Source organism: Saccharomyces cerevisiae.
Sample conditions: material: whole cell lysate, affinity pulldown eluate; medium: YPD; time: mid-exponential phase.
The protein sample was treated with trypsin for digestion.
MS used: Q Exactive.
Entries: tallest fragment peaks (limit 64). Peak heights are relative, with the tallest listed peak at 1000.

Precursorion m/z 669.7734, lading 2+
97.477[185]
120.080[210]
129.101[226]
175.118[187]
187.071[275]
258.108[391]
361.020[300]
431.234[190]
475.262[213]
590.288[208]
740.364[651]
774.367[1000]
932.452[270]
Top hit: DAAC(mmts)SAPSN(deam)GDRK (prob. 0.98)
Monoisotopic mass: 1337.5340 Da | Explained intensity: 54% | Bond coverage: 5 of 12 | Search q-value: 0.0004 | Protein's organism: Saccharomyces cerevisiae | Measured neutral mass: 1337.532 Da | Stretches of unproven order: D1-A2, C4-A6, P7-S8, G10-K13
What each peak is:
774.367	y7
258.108	b3
187.071	b2
129.101	y1-H2O
475.262	y4
590.288	y5